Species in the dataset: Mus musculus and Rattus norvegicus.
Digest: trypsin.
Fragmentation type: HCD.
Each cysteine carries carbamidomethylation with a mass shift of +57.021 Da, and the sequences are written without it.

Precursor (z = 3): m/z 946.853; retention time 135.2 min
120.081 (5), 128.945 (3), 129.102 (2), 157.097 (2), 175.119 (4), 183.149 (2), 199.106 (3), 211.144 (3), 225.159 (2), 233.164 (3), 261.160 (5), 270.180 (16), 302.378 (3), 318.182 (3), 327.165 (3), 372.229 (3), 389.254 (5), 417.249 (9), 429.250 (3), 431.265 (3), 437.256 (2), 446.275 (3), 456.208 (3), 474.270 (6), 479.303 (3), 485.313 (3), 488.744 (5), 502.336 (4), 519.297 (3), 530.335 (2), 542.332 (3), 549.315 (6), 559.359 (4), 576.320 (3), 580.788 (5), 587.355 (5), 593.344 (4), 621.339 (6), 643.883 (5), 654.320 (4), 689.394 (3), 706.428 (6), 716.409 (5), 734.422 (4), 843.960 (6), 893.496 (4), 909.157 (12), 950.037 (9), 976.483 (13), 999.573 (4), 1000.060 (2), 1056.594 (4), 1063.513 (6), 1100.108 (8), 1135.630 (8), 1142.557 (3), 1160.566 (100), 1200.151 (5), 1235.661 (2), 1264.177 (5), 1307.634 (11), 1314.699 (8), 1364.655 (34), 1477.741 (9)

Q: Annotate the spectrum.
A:
mz,ion
175.119,y(1) +R
479.303,y(8)++
643.883,y(11)++ +TLD
843.960,y(15)++
893.496,y(16)++ +V
950.037,y(17)++ +L
999.573,y(18)++ +V
1056.594,y(19)++ +N
1100.108,y(20)++ +S
1135.630,y(21)++ +A
1200.151,y(22)++ +E
1235.661,y(23)++ +A
1264.177,y(24)++ +G
1314.699,y(25)++ +T
909.157,y(26)+++ +P
211.144,b(2) +IP
183.149,a(2)
270.180,internal LVG
318.182,internal VAF
327.165,internal PTGA
417.249,internal VAFV
431.265,internal IVAF
456.208,internal PTGAE
120.081,Imm-F
1000.060,y(18)++ 13C

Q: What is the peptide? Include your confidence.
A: IPTGAEASNVLVGEVDTLDRPIVAFVR - 99%